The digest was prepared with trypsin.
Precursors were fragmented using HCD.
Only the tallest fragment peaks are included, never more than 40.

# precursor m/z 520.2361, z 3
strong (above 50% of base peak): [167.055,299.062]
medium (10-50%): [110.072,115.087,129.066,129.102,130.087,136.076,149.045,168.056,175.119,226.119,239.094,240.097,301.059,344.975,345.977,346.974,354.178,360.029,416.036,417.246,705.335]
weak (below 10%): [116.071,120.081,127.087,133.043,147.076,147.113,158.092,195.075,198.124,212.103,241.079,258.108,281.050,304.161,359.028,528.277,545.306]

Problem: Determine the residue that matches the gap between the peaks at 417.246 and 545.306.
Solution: The gap comes to 128.060. The residue that fits is glutamine (Q), residue mass 128.059.

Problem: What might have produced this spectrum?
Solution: EQPQQNEC(+57.02)QLER 99%

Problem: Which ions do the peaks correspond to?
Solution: immonium C(cam) at 133.043, y1-NH3 at 158.092, y1 at 175.119, b2-H2O at 240.097, b2-NH3 at 241.079, b2 at 258.108, y2 at 304.161, y3 at 417.246, y4-NH3 at 528.277, y4 at 545.306, y5 at 705.335

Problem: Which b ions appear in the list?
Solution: b2.

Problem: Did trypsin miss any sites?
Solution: None.

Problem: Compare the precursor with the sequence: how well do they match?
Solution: The deviation from the calculated m/z of 520.2353 is +1.5 ppm.